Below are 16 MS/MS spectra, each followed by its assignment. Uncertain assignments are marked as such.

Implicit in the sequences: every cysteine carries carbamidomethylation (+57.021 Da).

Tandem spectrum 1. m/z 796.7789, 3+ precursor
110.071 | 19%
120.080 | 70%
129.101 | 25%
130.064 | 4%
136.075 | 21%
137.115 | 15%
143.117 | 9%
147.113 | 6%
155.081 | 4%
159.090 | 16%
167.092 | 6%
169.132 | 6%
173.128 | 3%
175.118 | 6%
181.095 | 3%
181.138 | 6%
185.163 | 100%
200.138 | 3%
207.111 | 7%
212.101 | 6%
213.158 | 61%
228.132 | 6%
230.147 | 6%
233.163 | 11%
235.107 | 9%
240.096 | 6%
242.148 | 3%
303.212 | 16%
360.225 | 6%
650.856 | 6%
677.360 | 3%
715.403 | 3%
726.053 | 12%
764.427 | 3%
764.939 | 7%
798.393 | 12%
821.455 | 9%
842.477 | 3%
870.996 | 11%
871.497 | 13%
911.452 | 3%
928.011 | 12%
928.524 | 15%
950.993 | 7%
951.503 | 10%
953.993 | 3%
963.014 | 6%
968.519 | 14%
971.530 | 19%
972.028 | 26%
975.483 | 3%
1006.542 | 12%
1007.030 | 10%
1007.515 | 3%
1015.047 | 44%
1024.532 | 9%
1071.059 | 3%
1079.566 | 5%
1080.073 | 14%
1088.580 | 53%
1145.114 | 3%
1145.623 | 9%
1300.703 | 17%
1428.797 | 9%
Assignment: VLFSSNGGVVKGFKFFQKDRK
ID confidence: 0.99
Peak identities: y1 = 147.113; y2 = 303.212; y6 = 821.455; y7 = 968.519; y10 = 1300.703; y10^2+ = 650.856; y11 = 1428.797; y12^2+ = 764.427; y14^2+ = 842.477; y15^2+ = 870.996; y16^2+ = 928.011; y17^2+ = 971.530; y18^2+ = 1015.047; y19^2+ = 1088.580; y19^3+ = 726.053; y20^2+ = 1145.114; b2 = 213.158; b3 = 360.225; b12 = 1145.623; y1-H2O = 129.101; y7-NH3 = 951.503; y17-NH3^2+ = 963.014; y18-NH3^2+ = 1006.542; y19-H2O^2+ = 1079.566; y19-NH3^2+ = 1080.073; a2 = 185.163; FS-CO internal = 207.111; FS internal = 235.107; immonium F = 120.080; y15^2+ isotope = 871.497; y17^2+ isotope = 972.028

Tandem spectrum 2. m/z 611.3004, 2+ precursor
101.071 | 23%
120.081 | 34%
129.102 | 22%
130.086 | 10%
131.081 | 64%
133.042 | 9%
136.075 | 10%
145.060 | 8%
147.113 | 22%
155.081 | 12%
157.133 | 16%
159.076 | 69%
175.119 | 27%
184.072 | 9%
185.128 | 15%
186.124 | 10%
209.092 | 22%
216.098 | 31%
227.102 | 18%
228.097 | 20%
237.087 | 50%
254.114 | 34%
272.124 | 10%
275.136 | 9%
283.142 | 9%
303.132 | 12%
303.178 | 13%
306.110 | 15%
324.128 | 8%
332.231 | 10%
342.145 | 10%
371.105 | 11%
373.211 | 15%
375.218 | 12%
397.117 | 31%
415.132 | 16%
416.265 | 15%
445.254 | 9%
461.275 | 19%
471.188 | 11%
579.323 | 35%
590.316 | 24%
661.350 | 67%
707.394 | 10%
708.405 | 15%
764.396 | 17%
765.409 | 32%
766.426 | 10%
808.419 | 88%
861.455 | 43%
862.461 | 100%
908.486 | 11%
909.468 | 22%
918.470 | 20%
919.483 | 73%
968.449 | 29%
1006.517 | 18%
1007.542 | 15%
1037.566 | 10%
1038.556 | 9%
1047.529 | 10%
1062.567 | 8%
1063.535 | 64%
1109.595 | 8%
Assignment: SAGSGPGQYLQR with an M+1 precursor
ID confidence: 0.90
Peak identities: y1 = 175.119; y2 = 303.178; y3 = 416.265; y4 = 579.323; y5 = 707.394; y6 = 764.396; y7 = 861.455; y8 = 918.470; b2 = 159.076; b3 = 216.098; b4 = 303.132; b5-H2O = 342.145; a2 = 131.081; a4 = 275.136; PGQ internal = 283.142; immonium Q = 101.071; immonium Y = 136.075; y7 isotope = 862.461

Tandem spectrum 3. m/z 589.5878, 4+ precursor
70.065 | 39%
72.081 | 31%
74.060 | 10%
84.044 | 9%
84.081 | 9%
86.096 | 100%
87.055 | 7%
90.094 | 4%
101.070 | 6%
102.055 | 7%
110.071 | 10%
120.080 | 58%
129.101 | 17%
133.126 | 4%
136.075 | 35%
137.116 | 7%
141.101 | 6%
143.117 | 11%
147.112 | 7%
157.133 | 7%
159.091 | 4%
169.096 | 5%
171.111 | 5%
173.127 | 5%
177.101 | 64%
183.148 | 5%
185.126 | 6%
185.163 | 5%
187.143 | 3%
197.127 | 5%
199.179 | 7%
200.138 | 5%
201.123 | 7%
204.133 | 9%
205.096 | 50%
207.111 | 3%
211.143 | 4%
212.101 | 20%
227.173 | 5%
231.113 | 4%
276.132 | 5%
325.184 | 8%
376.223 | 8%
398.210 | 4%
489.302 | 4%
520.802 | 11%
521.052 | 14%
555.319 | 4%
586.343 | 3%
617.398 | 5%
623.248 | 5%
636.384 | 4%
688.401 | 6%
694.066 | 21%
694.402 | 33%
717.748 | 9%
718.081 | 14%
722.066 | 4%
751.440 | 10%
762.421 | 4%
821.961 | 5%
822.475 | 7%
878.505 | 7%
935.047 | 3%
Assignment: GFAPNILENKEGLELLKTAIGK
ID confidence: 0.90
Peak identities: y1 = 147.112; y1^2+ = 74.060; y2 = 204.133; y5 = 489.302; y6 = 617.398; y12^2+ = 636.384; y15^2+ = 821.961; y16^2+ = 878.505; y17^2+ = 935.047; y19^3+ = 694.066; y19^4+ = 520.802; y20^3+ = 717.748; b2 = 205.096; b3 = 276.132; b20^3+ = 718.081; y1-H2O = 129.101; a2 = 177.101; AP-CO internal = 141.101; GL-CO internal = 143.117; AI-CO internal = 157.133; AP internal = 169.096; GL internal = 171.111; AI internal = 185.126; IL-CO internal = 199.179; PN internal = 212.101; IL internal = 227.173; PNI internal = 325.184; immonium P = 70.065; immonium E-H2O = 84.044; immonium K-NH3 = 84.081; immonium L/I = 86.096; immonium N = 87.055; immonium E = 102.055; immonium F = 120.080; y19^4+ isotope = 521.052; y19^3+ isotope = 694.402

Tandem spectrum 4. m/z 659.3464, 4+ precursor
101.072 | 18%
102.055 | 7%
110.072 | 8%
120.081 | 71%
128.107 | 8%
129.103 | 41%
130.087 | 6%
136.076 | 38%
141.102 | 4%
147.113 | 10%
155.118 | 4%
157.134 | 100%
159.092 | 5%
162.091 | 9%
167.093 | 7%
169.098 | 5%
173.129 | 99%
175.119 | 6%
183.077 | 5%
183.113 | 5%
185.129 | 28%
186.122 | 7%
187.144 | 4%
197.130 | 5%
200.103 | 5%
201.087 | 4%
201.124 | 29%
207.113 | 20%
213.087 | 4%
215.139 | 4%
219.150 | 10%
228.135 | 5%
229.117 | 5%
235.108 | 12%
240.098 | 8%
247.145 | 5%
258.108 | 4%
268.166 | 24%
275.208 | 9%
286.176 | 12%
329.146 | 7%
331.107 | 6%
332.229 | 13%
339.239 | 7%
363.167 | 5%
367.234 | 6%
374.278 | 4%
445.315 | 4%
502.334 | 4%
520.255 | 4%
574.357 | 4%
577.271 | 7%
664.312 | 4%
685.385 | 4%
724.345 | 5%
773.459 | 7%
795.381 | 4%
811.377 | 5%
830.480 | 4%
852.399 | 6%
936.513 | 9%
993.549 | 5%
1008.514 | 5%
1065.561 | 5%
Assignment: AITVFSPDGHLFQVEYAQEAVKKG
ID confidence: 0.90
Peak identities: y3 = 332.229; y5 = 502.334; y8 = 830.480; y18^2+ = 1008.514; b2 = 185.129; b3 = 286.176; y2-H2O = 186.122; b3-H2O = 268.166; b4-H2O = 367.234; a2 = 157.134; TV-CO internal = 173.129; EA-H2O internal = 183.077; TV-H2O internal = 183.113; IT-CO internal = 187.144; IT-H2O internal = 197.130; AQ internal = 200.103; EA internal = 201.087; TV internal = 201.124; FS-CO internal = 207.113; PD internal = 213.087; IT internal = 215.139; VF-CO internal = 219.150; QV internal = 228.135; VE internal = 229.117; FS internal = 235.108; QE-H2O internal = 240.098; VF internal = 247.145; QE internal = 258.108; AQE internal = 329.146; YAQ internal = 363.167; PDGHL internal = 520.255; immonium Q = 101.072; immonium E = 102.055; immonium H = 110.072; immonium F = 120.081; immonium Y = 136.076

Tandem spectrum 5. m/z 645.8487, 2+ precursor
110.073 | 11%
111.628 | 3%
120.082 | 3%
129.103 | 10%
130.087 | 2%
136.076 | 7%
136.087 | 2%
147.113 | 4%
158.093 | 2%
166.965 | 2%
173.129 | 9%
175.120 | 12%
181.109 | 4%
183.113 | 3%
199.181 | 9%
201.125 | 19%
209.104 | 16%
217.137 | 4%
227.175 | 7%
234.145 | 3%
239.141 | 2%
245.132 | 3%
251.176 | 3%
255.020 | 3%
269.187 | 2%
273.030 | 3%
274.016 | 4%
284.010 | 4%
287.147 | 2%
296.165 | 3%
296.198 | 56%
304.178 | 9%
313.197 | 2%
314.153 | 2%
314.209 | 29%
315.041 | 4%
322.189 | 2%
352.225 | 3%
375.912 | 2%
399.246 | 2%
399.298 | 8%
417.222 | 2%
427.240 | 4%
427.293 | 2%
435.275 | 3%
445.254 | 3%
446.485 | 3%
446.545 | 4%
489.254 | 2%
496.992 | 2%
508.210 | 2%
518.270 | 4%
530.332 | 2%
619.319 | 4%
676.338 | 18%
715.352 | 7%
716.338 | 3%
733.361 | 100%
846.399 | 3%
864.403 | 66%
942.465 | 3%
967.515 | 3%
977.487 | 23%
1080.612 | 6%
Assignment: ISLLMGGTTNQR
ID confidence: 0.99
Peak identities: y1 = 175.120; y3 = 417.222; y4 = 518.270; y5 = 619.319; y6 = 676.338; y7 = 733.361; y8 = 864.403; y9 = 977.487; b2 = 201.125; b3 = 314.209; b4 = 427.293; y1-NH3 = 158.093; y7-H2O = 715.352; y7-NH3 = 716.338; y8-H2O = 846.399; b2-H2O = 183.113; b3-H2O = 296.198; a2 = 173.129; a4 = 399.298; LL-CO internal = 199.181; LM-CO internal = 217.137; LL internal = 227.175; LM internal = 245.132

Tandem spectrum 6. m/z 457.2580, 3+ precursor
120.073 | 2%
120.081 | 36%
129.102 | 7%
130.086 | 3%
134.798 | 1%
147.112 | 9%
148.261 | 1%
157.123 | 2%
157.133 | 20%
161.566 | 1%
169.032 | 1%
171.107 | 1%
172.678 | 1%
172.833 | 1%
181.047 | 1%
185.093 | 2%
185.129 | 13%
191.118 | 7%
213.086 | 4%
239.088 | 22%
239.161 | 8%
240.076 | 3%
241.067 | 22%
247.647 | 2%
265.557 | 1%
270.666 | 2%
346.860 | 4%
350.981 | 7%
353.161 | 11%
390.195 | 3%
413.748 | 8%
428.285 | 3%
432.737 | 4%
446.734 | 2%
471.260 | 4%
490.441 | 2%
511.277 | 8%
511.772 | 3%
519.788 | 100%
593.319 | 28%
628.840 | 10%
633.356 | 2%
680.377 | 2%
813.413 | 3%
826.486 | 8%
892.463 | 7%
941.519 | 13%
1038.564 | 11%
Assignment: LAFPDNQRPALK
ID confidence: 0.99
Peak identities: y1 = 147.112; y4 = 428.285; y7 = 826.486; y7^2+ = 413.748; y8 = 941.519; y8^2+ = 471.260; y9 = 1038.564; y9^2+ = 519.788; y9^3+ = 346.860; y10^2+ = 593.319; y11^2+ = 628.840; b2 = 185.129; y1-H2O = 129.102; y1-NH3 = 130.086; y9-NH3^2+ = 511.277; a2 = 157.133; PD-CO internal = 185.093; PD internal = 213.086; immonium F = 120.081

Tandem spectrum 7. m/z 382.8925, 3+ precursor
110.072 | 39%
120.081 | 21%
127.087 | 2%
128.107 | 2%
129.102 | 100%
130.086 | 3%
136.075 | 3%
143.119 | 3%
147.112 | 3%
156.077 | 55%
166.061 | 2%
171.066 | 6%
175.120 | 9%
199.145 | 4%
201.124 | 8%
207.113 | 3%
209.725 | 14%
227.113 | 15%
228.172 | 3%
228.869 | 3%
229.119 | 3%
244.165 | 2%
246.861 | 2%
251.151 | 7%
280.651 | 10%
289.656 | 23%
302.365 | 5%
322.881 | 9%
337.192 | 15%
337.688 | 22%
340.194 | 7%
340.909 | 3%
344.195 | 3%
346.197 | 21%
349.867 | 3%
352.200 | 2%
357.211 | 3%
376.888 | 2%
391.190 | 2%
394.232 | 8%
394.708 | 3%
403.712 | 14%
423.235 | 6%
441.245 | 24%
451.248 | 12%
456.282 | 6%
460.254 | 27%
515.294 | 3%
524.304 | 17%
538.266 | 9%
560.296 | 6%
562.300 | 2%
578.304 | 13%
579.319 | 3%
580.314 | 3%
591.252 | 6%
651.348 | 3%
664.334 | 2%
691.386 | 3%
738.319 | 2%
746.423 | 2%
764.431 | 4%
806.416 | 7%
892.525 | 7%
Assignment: VKLDIHTLAH
ID confidence: 0.99
Peak identities: y1 = 156.077; y2 = 227.113; y3 = 340.194; y4 = 441.245; y5 = 578.304; y5^2+ = 289.656; y6 = 691.386; y6^2+ = 346.197; y7 = 806.416; y7^2+ = 403.712; y8^2+ = 460.254; y9^2+ = 524.304; y9^3+ = 349.867; b2 = 228.172; b4 = 456.282; y4-H2O = 423.235; y5-H2O = 560.296; y5-H2O^2+ = 280.651; y6-H2O^2+ = 337.192; y7-H2O^2+ = 394.708; y8-H2O^2+ = 451.248; y9-H2O^2+ = 515.294; parent-H2O^3+ = 376.888; LD-CO internal = 201.124; LD internal = 229.119; IH internal = 251.151; IHT internal = 352.200; KLD internal = 357.211; immonium H = 110.072

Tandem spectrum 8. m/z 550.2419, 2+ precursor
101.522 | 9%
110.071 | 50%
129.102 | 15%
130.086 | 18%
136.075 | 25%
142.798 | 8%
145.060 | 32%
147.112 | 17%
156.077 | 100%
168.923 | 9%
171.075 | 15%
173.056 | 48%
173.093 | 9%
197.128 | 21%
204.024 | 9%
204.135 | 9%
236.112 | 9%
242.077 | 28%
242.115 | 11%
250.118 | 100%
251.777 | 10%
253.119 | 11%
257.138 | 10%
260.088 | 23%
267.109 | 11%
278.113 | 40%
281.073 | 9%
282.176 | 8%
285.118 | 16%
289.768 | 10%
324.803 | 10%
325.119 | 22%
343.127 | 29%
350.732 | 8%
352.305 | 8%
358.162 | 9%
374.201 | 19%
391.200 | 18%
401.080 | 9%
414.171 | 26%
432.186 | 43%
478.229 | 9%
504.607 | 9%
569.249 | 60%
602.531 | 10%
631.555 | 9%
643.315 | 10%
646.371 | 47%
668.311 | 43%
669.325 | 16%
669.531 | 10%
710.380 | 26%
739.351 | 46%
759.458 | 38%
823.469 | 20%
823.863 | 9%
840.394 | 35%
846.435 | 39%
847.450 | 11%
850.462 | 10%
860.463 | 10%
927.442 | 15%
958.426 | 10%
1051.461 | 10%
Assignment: DGSTAVHFEH
ID confidence: 0.99
Peak identities: y1 = 156.077; y2 = 285.118; y3 = 432.186; y4 = 569.249; y6 = 739.351; y7 = 840.394; y8 = 927.442; b2 = 173.056; b3 = 260.088; b7 = 668.311; y2-H2O = 267.109; y3-H2O = 414.171; b3-H2O = 242.077; b4-H2O = 343.127; a2 = 145.060; TA internal = 173.093; immonium H = 110.071

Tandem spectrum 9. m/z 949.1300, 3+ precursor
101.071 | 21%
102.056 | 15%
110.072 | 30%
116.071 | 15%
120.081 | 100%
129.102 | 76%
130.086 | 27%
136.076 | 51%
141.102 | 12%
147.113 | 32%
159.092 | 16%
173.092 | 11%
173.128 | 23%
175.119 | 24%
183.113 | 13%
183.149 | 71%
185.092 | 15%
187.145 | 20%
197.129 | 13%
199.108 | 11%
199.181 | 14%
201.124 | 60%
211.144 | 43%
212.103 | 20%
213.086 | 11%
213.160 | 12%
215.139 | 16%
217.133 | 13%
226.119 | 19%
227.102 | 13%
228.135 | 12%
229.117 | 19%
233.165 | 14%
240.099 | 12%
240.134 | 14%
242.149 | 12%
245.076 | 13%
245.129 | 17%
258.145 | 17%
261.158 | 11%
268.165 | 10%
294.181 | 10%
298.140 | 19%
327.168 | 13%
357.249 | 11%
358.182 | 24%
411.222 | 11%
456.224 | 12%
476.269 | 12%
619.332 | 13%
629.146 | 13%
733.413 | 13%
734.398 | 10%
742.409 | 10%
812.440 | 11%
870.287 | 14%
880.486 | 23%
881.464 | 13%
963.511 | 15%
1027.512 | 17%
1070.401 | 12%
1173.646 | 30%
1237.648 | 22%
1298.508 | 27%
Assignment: ISILQCHGDCDPLVPLM(+15.99)FGSLTVEK
ID confidence: 0.90
Peak identities: y1 = 147.113; y4 = 476.269; y7 = 733.413; y8 = 880.486; y9 = 1027.512; y11 = 1237.648; y11^2+ = 619.332; b2 = 201.124; y1-H2O = 129.102; y1-NH3 = 130.086; y2-H2O = 258.145; y9-CH4SO = 963.511; y11-CH4SO = 1173.646; b2-H2O = 183.113; a2 = 173.128; PLM(+15.99) internal = 358.182; immonium Q = 101.071; immonium E = 102.056; immonium H = 110.072; immonium F = 120.081

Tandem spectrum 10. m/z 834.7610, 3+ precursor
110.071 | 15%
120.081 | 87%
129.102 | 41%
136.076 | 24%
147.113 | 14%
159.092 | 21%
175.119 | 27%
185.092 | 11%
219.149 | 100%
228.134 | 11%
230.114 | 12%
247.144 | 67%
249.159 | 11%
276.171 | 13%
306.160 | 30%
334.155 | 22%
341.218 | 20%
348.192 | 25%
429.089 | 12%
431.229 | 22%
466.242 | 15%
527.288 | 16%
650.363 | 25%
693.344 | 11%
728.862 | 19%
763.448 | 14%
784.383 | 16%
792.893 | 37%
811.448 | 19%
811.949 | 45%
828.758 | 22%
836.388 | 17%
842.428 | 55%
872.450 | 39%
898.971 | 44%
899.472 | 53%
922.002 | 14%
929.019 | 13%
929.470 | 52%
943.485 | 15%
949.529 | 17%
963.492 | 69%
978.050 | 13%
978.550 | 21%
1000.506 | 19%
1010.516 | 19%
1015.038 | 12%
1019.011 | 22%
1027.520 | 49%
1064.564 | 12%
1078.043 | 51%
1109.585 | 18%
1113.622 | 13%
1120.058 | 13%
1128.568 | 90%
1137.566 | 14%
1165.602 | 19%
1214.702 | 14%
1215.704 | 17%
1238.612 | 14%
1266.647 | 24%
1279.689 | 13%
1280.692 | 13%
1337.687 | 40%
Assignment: VFTTQELVQAFTHAPATLEADRG
ID confidence: 0.99
Peak identities: y9 = 929.470; y10 = 1000.506; y11 = 1137.566; y12 = 1238.612; y13^2+ = 693.344; y14^2+ = 728.862; y15^2+ = 792.893; y16^2+ = 842.428; y17^2+ = 898.971; y18^2+ = 963.492; y19^2+ = 1027.520; y20^2+ = 1078.043; y21^2+ = 1128.568; b2 = 247.144; b3 = 348.192; y15-NH3^2+ = 784.383; y19-NH3^2+ = 1019.011; y21-NH3^2+ = 1120.058; b4-H2O = 431.229; a2 = 219.149; parent-H2O^3+ = 828.758; VQ internal = 228.134; TQ internal = 230.114; LVQ internal = 341.218; immonium H = 110.071; immonium F = 120.081; y17^2+ isotope = 899.472

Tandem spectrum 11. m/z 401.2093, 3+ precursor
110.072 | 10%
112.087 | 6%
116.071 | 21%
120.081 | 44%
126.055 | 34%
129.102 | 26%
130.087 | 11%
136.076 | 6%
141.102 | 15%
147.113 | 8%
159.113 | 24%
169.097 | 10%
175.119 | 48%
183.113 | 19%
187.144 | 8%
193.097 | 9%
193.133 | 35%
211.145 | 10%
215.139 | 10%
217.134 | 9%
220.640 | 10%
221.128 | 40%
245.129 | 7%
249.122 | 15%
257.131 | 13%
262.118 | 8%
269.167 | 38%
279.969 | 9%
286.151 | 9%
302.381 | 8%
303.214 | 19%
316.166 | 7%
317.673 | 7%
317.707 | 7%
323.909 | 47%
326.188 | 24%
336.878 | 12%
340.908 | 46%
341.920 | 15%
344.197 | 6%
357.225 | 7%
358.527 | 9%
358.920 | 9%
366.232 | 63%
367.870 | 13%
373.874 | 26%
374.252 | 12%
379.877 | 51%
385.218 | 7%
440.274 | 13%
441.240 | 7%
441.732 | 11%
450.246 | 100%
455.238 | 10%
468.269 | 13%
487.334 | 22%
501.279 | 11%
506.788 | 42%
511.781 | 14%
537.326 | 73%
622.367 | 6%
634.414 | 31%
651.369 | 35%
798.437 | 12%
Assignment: (+42.01)-M(+15.99)LTFNPHKR
ID confidence: 0.99
Peak identities: y1 = 175.119; y2 = 303.214; y3 = 440.274; y3^2+ = 220.640; y4 = 537.326; y4^2+ = 269.167; y5 = 651.369; y5^2+ = 326.188; y6 = 798.437; y7^2+ = 450.246; y8^2+ = 506.788; y5-NH3^2+ = 317.673; y7-H2O^2+ = 441.240; y7-NH3^2+ = 441.732; parent-CH4SO^3+ = 379.877; immonium H = 110.072; immonium R-NH3 = 112.087; immonium F = 120.081

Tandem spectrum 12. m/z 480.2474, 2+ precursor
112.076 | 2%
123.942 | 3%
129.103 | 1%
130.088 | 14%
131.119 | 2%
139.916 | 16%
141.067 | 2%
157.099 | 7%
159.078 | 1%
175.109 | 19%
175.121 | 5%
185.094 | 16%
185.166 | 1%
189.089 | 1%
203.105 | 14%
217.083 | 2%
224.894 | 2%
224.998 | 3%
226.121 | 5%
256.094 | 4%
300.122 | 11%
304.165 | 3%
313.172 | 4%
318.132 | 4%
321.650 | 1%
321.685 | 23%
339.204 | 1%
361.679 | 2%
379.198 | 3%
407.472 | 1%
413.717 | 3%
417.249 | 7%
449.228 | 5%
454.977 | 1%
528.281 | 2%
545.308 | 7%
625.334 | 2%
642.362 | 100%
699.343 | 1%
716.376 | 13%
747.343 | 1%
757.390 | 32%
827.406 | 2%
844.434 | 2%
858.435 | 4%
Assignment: TTDPQIER
ID confidence: 0.99
Peak identities: y1 = 175.121; y2 = 304.165; y3 = 417.249; y4 = 545.308; y5 = 642.362; y5^2+ = 321.685; y6 = 757.390; y6^2+ = 379.198; y7 = 858.435; b2 = 203.105; b3 = 318.132; y4-NH3 = 528.281; y5-NH3 = 625.334; y5-NH3^2+ = 313.172; b2-H2O = 185.094; b3-H2O = 300.122; a2 = 175.109; TD-CO internal = 189.089; TD internal = 217.083; PQ internal = 226.121; PQI internal = 339.204

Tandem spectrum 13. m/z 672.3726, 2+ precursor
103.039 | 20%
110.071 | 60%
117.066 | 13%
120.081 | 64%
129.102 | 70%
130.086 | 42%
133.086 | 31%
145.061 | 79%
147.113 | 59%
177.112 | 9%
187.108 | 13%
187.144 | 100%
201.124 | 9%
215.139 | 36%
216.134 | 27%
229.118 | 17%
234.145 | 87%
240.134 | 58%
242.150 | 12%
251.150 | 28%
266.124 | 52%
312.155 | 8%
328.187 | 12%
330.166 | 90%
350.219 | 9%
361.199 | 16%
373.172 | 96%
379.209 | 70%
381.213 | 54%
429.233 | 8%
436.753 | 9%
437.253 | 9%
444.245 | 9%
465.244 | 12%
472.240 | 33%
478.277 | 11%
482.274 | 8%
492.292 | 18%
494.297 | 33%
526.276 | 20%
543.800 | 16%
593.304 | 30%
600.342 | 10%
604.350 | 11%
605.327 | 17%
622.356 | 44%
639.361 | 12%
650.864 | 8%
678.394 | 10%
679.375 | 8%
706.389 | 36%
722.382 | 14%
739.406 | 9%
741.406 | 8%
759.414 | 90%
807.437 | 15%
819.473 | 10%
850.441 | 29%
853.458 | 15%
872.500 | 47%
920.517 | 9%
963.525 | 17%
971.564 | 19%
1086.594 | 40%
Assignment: (+43.01)-TLDVLHQIFSK
ID confidence: 0.99
Peak identities: y1 = 147.113; y2 = 234.145; y3 = 381.213; y4 = 494.297; y5 = 622.356; y6 = 759.414; y7 = 872.500; y7^2+ = 436.753; y8 = 971.564; y9 = 1086.594; y9^2+ = 543.800; y10^2+ = 600.342; b1 = 145.061; b3 = 373.172; b4 = 472.240; b6 = 722.382; b7 = 850.441; b8 = 963.525; y1-H2O = 129.102; y1-NH3 = 130.086; y2-H2O = 216.134; y5-H2O = 604.350; y5-NH3 = 605.327; y6-H2O = 741.406; b2-H2O = 240.134; a1 = 117.066; a4 = 444.245; LD-CO internal = 201.124; LD internal = 229.118; QI internal = 242.150; LH internal = 251.150; HQ internal = 266.124; LDV internal = 328.187; VLH internal = 350.219; LHQ internal = 379.209; DVLH internal = 465.244; VLHQ internal = 478.277; LHQI internal = 492.292; HQIF internal = 526.276; immonium H = 110.071; immonium F = 120.081; y7^2+ isotope = 437.253

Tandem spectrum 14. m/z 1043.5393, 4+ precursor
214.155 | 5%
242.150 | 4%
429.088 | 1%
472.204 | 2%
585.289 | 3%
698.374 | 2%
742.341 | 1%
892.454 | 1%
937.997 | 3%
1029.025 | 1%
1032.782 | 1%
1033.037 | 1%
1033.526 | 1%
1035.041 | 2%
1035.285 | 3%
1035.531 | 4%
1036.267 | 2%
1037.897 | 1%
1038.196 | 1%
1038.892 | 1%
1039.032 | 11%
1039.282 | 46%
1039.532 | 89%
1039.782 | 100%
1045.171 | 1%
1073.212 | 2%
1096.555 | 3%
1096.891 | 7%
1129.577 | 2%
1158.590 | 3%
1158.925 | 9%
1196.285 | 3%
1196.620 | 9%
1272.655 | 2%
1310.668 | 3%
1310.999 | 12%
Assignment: QIDDILSVASVRPAVLQVECHPYLAQNELIAHCQARG
ID confidence: 0.60
Alternative assignments: another sequence or form (0.40)
Peak identities: y29^3+ = 1096.555; y30^3+ = 1129.577; y31^3+ = 1158.590; y32^3+ = 1196.285; y35^3+ = 1310.668; b2 = 242.150; b4 = 472.204; b5 = 585.289; b6 = 698.374; a2 = 214.155; parent-H2O^4+ = 1039.032; parent-NH3^4+ = 1039.282; parent-NH3^4+ isotope = 1039.532; parent-NH3^4+ 2nd isotope = 1039.782; y29^3+ isotope = 1096.891; y31^3+ isotope = 1158.925; y32^3+ isotope = 1196.620; y35^3+ isotope = 1310.999

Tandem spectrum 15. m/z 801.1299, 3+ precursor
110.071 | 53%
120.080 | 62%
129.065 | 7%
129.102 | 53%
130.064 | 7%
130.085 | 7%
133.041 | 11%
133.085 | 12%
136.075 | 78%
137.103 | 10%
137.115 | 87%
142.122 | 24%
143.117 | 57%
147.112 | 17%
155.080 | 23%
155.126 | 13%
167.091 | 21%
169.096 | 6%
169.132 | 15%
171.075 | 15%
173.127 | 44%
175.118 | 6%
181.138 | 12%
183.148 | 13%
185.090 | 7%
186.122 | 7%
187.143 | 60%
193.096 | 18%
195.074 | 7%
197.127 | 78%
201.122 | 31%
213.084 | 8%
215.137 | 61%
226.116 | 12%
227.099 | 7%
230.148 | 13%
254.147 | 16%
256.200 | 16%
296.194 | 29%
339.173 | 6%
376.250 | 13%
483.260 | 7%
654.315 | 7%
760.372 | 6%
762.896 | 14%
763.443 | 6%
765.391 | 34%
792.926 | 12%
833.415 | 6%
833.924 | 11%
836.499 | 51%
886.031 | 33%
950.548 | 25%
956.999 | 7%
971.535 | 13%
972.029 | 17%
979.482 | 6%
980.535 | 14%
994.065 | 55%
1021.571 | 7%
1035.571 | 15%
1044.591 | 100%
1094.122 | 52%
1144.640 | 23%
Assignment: ITVTSEVPFSKRYLKYLTKK
ID confidence: 0.90
Peak identities: y1 = 147.112; y3 = 376.250; y13^2+ = 836.499; y14^2+ = 886.031; y15^2+ = 950.548; y16^2+ = 994.065; y17^2+ = 1044.591; y18^2+ = 1094.122; y19^2+ = 1144.640; b2 = 215.137; y1-H2O = 129.102; y1-NH3 = 130.085; y17-H2O^2+ = 1035.571; b2-H2O = 197.127; b3-H2O = 296.194; a2 = 187.143; TV-CO internal = 173.127; TV internal = 201.122; TK internal = 230.148; immonium F = 120.080; immonium Y = 136.075

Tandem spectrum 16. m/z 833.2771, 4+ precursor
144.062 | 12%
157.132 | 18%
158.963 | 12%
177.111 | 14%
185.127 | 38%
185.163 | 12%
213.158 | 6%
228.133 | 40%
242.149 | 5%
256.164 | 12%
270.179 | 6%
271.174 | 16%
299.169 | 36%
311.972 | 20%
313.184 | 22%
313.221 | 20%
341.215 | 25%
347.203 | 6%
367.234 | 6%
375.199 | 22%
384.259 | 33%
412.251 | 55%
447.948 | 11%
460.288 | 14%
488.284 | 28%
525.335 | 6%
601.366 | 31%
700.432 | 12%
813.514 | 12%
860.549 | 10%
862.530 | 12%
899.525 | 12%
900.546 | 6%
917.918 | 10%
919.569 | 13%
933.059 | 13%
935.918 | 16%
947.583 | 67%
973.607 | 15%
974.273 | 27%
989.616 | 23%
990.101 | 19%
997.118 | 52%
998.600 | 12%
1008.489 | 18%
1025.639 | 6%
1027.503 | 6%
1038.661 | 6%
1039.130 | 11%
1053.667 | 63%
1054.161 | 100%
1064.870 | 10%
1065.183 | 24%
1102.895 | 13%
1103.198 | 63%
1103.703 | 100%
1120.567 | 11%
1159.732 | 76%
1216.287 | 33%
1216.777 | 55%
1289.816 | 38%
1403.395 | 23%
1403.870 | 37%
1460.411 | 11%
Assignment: IAAGVIGGLFILVIVGLTFAVYVRRKSIKKK
ID confidence: 0.90
Peak identities: y14^2+ = 862.530; y16^2+ = 947.583; y17^2+ = 997.118; y18^2+ = 1053.667; y19^2+ = 1103.198; y20^2+ = 1159.732; y21^2+ = 1216.287; y22^2+ = 1289.816; y25^3+ = 935.918; y26^3+ = 973.607; y28^3+ = 1025.639; b2 = 185.127; b3 = 256.164; b4 = 313.184; b5 = 412.251; b6 = 525.335; b10 = 899.525; a2 = 157.132; a5 = 384.259; VI-CO internal = 185.163; VI internal = 213.158; AGV internal = 228.133; GVI internal = 270.179; AAGV internal = 299.169; AGVI internal = 341.215; GGLF internal = 375.199; y18^2+ isotope = 1054.161; y19^2+ isotope = 1103.703

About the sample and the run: The sample was sourced from Homo sapiens. MS/MS fragmentation: HCD.